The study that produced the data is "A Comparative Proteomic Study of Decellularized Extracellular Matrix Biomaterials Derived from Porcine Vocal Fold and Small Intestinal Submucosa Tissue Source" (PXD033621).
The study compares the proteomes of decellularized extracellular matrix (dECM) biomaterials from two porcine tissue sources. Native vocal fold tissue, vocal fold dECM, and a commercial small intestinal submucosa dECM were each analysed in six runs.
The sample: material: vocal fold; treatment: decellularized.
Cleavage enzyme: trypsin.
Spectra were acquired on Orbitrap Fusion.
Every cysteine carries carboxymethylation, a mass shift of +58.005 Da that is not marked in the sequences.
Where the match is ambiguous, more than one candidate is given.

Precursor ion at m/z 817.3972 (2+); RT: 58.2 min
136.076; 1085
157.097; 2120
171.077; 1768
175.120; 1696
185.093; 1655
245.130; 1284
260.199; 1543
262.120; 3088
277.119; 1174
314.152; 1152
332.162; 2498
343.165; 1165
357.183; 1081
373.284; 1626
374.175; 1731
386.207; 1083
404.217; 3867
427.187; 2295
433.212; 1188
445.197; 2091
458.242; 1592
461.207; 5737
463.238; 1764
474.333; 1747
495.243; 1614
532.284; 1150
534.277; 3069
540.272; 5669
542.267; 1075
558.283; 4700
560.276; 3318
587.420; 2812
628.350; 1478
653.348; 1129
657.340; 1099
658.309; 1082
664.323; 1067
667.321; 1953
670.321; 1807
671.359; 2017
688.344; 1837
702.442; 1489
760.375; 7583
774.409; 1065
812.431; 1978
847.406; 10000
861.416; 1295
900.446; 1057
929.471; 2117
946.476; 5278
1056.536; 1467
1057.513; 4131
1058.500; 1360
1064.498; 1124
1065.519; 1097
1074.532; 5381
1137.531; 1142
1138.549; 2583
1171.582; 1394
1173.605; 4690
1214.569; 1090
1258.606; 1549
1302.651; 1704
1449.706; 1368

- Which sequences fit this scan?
  SPFEVQVSPEAGMQK
Probability: 99%
Also possible: nothing close

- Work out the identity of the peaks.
  - 157.097: a2
- 185.093: b2
- 245.130: internal PF
- 277.119: internal FE
- 314.152: b3-H2O
- 332.162: b3
- 374.175: internal PFE
- 433.212: a4
- 461.207: b4
- 463.238: y4
- 532.284: a5
- 534.277: y5
- 542.267: b5-H2O
- 560.276: b5
- 670.321: b6-H2O
- 688.344: b6
- 760.375: y7
- 847.406: y8
- 946.476: y9
- 1056.536: y10-H2O
- 1057.513: y10-NH3
- 1074.532: y10
- 1171.582: b11
- 1173.605: y11
- 1302.651: y12
- 1449.706: y13

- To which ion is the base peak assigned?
  The peak at m/z 847.406 is assigned to y8, which represents the last 8 residues (SPEAGMQK), charge 1+.

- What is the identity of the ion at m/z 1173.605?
  You are looking at y11 at m/z 1173.605, which corresponds to the last 11 residues (VQVSPEAGMQK), charge 1+.

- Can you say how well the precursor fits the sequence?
  The m/z should be 817.3982 in theory, so the error is -1.2 ppm.

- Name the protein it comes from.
  Filamin C (FLNC, A0A8D0QL10), residues 581 to 595 (shared; other genes: 10).